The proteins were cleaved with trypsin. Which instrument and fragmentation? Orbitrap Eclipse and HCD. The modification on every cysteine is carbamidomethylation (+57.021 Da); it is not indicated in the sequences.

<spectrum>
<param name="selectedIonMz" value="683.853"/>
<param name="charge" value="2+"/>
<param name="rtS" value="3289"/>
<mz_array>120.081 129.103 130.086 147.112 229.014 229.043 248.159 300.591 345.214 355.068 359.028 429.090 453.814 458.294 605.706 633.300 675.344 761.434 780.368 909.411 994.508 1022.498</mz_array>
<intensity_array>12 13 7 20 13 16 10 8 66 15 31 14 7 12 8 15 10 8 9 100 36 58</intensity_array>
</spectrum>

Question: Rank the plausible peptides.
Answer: REPSYFEIPTK 0.99

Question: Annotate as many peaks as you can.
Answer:
mz,ion
120.08,imm(F)
129.10,y1-H2O
130.09,y1-NH3
147.11,y1
248.16,y2
345.21,y3
458.29,y4
633.30,b5
675.34,precursor-NH3²⁺
780.37,b6
909.41,b7
1022.50,b8

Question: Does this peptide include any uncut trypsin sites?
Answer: 1, after R1.

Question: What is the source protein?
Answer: Centrosomal protein of 170 kDa (CEP170, Q5SW79), residues 236 to 246; it is shared, with other genes numbering 1.

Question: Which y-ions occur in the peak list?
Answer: y1, y2, y3 and y4.

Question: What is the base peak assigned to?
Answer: The ion observed at m/z 909.411 is b7. It represents the first 7 residues (REPSYFE), charge 1+.